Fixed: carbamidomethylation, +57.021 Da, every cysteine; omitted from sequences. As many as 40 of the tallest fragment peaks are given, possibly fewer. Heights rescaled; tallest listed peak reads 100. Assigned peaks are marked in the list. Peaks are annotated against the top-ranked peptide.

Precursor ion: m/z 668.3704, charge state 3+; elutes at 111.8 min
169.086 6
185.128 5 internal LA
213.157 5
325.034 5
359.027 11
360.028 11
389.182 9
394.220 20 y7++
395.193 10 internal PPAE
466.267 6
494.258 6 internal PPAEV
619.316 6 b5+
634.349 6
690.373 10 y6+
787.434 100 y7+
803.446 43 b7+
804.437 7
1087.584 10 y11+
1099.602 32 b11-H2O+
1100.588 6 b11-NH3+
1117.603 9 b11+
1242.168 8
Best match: FRDTVLALGGSVPPAEVFK
Certainty: probable
Chemical formula: C93H147N23O26 | Precursor error: +0.3 ppm | Matched intensity: 78% | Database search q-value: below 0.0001 | Protein's organism: Chlamydomonas reinhardtii | Order not fixed by the main ion series: F1-V5, L6-A7, G9-S11, P14-K19

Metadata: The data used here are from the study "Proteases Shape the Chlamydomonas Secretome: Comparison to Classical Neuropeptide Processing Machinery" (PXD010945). The biological source of the sample is Chlamydomonas reinhardtii. Sample details: material: soluble secretome of mating gametes; extract: SDS-PAGE gel slice, tryptic digest. The peptides result from digestion with trypsin. The data come from Orbitrap Fusion.